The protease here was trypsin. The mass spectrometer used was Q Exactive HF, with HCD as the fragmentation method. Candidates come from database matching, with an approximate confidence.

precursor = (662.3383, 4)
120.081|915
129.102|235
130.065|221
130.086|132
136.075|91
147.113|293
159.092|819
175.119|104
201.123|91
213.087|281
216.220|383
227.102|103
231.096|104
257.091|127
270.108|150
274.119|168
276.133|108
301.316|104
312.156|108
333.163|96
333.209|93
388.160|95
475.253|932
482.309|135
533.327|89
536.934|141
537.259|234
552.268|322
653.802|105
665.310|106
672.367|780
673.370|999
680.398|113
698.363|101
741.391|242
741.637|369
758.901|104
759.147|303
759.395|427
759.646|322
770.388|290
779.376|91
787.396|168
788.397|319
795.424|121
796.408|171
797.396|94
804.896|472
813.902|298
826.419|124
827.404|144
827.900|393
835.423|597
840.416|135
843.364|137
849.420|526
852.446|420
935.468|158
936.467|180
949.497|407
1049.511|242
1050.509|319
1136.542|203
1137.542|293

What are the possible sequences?
1) QRHDGAFLIRESESAPGDFSLSVK (prob. 99%)

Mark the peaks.
120.081 is imm. F, 129.102 is y1-H2O, 130.086 is y1-NH3, 147.113 is y1, 270.108 is internal PGD, 276.133 is internal GAF, 333.163 is b6^2+, 475.253 is y9^2+, 533.327 is y5, 536.934 is y15^3+, 665.310 is b6, 680.398 is y6, 770.388 is b13^2+, 795.424 is y7, 804.896 is y15^2+, 813.902 is b14^2+, 835.423 is y8-NH3, 840.416 is b15-H2O^2+, 849.420 is b15^2+, 852.446 is y8, 949.497 is y9

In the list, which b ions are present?
b6, b13, b14 and b15.